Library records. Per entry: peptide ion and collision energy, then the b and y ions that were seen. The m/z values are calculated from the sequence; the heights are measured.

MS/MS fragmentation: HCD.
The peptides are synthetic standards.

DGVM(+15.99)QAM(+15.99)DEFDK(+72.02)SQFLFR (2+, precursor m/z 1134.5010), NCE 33
173.056 15% <b2>; 175.119 100% <y1>; 272.124 12% <b3>; 1503.711 23% <y11>

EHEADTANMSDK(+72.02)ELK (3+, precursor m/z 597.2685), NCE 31
147.113 73% <y1>; 260.197 21% <y2>; 267.109 26% <b2>; 291.611 2% <b5²⁺>;
342.135 7% <b6²⁺>; 377.654 1% <b7²⁺>; 389.239 12% <y3>; 396.151 14% <b3>;
461.731 3% <y7²⁺>; 467.188 7% <b4>; 582.215 16% <b5>; 589.356 31% <y4>;
683.263 38% <b6>; 704.383 57% <y5>; 754.300 29% <b7>; 791.415 100% <y6>;
822.346 7% <b14²⁺>; 868.343 32% <b8>; 922.455 39% <y7>; 999.384 6% <b9>;
1036.498 22% <y8>; 1107.535 1% <y9>; 1201.443 5% <b11>

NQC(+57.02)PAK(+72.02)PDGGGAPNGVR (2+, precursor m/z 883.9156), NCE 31
175.119 29% <y1>; 243.109 54% <b2>; 274.187 4% <y2>; 331.209 4% <y3>;
542.305 6% <y5>; 598.805 1% <y12²⁺>; 613.342 2% <y6>; 670.363 6% <y7>;
682.849 8% <y14²⁺>; 784.406 22% <y9>; 899.433 1% <y10>; 996.486 100% <y11>;
1196.602 4% <y12>; 1267.639 3% <y13>; 1364.692 33% <y14>

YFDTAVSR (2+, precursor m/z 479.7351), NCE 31
175.119 26% <y1>; 262.151 12% <y2>; 311.139 17% <b2>; 361.219 10% <y3>;
398.203 1% <y7²⁺>; 426.166 3% <b3>; 432.257 16% <y4>; 533.304 44% <y5>;
648.331 100% <y6>; 697.319 2% <b6>; 784.351 1% <b7>; 795.400 29% <y7>

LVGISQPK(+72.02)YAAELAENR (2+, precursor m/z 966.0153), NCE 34
175.119 9% <y1>; 213.160 12% <b2>; 270.181 25% <b3>; 289.162 7% <y2>;
383.265 3% <b4>; 418.204 3% <y3>; 470.297 1% <b5>; 489.242 4% <y4>;
602.326 8% <y5>; 667.341 11% <y11²⁺>; 731.368 3% <y6>; 731.370 3% <y12²⁺>;
802.405 9% <y7>; 873.442 16% <y8>; 1036.506 17% <y9>; 1236.622 6% <y10>;
1333.675 100% <y11>; 1461.733 7% <y12>; 1548.765 27% <y13>; 1718.871 4% <y15>

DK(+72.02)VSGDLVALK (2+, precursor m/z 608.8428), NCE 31
147.113 21% <y1>; 260.197 8% <y2>; 272.197 3% <y5²⁺>; 316.150 100% <b2>;
331.234 32% <y3>; 358.221 2% <y7²⁺>; 394.195 2% <b7²⁺>; 415.219 26% <b3>;
430.302 10% <y4>; 479.248 2% <b9²⁺>; 502.251 7% <b4>; 535.790 1% <b10²⁺>;
543.386 6% <y5>; 551.329 1% <y10²⁺>; 658.413 2% <y6>; 674.299 2% <b6>;
715.435 14% <y7>; 787.383 3% <b7>; 802.467 92% <y8>; 886.452 1% <b8>;
901.535 59% <y9>

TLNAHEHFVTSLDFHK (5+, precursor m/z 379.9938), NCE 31
142.589 4% <y2²⁺>; 147.113 100% <y1>; 215.139 49% <b2>; 216.124 86% <y3²⁺>;
268.465 2% <b7³⁺>; 273.637 11% <y4²⁺>; 283.148 1% <y7³⁺>; 284.172 64% <y2>;
317.487 8% <b8³⁺>; 330.179 24% <y5²⁺>; 373.695 30% <y6²⁺>; 400.219 2% <b4>;
402.193 62% <b7²⁺>; 424.219 72% <y7²⁺>; 431.240 45% <y3>; 473.753 3% <y8²⁺>;
475.728 17% <b8²⁺>; 489.241 23% <b13³⁺>; 499.581 7% <y12³⁺>; 523.260 3% <y13³⁺>;
525.262 32% <b9²⁺>; 538.263 6% <b14³⁺>; 546.267 94% <y4>; 561.274 30% <y14³⁺>;
575.786 12% <b10²⁺>; 619.302 15% <b11²⁺>; 659.351 44% <y5>; 666.321 1% <b6>;
675.844 2% <b12²⁺>; 680.338 10% <y11²⁺>; 746.383 43% <y6>; 748.868 3% <y12²⁺>;
803.379 36% <b7>; 847.431 41% <y7>; 946.499 6% <y8>; 950.448 4% <b8>;
1049.516 1% <b9>; 1093.568 5% <y9>

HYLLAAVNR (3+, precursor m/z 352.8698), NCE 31
175.119 31% <y1>; 194.619 1% <y3²⁺>; 289.162 27% <y2>; 301.130 24% <b2>;
335.190 100% <b6²⁺>; 388.230 49% <y3>; 414.214 26% <b3>; 459.267 57% <y4>;
527.298 30% <b4>; 530.305 30% <y5>; 598.335 21% <b5>; 669.372 7% <b6>

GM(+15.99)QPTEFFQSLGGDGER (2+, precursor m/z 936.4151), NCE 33
175.119 62% <y1>; 205.064 30% <b2>; 333.123 22% <b3>; 361.183 69% <y3>;
533.231 10% <y5>; 590.253 49% <y6>; 703.337 27% <y7>; 770.357 10% <y14²⁺>;
790.369 52% <y8>; 918.428 46% <y9>; 1065.496 69% <y10>; 1212.564 62% <y11>;
1341.607 22% <y12>; 1442.655 23% <y13>; 1539.707 100% <y14>

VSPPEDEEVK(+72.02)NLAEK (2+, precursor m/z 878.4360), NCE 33
147.113 5% <y1>; 187.108 2% <b2>; 276.155 6% <y2>; 347.193 6% <y3>;
460.277 3% <y4>; 574.320 4% <y5>; 688.333 1% <y11²⁺>; 736.859 16% <y12²⁺>;
774.436 5% <y6>; 785.386 100% <y13²⁺>; 873.504 5% <y7>; 1002.547 4% <y8>;
1131.589 3% <y9>; 1246.616 6% <y10>; 1375.659 3% <y11>; 1472.712 15% <y12>;
1569.764 2% <y13>

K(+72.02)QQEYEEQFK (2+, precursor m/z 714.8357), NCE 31
147.113 50% <y1>; 294.181 43% <y2>; 329.182 100% <b2>; 375.177 5% <b5²⁺>;
422.240 17% <y3>; 439.698 1% <b6²⁺>; 457.241 32% <b3>; 504.219 6% <b7²⁺>;
551.282 36% <y4>; 586.283 13% <b4>; 680.325 30% <y5>; 749.346 3% <b5>;
843.388 41% <y6>; 878.389 2% <b6>; 972.431 37% <y7>; 1007.432 4% <b7>;
1100.490 77% <y8>; 1228.548 15% <y9>; 1282.559 2% <b9>

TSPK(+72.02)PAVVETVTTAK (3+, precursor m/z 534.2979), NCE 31
147.113 100% <y1>; 189.087 19% <b2>; 218.150 11% <y2>; 286.140 8% <b3>;
292.158 14% <b5²⁺>; 319.198 11% <y3>; 327.676 9% <b6²⁺>; 377.211 4% <b7²⁺>;
420.245 38% <y4>; 426.745 4% <b8²⁺>; 474.274 3% <y9²⁺>; 519.314 24% <y5>;
558.319 9% <y11²⁺>; 591.324 1% <b11²⁺>; 620.361 61% <y6>; 654.346 29% <b6>;
658.377 4% <y12²⁺>; 692.372 3% <b13²⁺>; 749.404 43% <y7>; 750.419 21% <y14²⁺>;
753.414 64% <b7>; 848.472 22% <y8>; 852.483 1% <b8>; 947.541 3% <y9>;
1018.578 3% <y10>; 1115.631 5% <y11>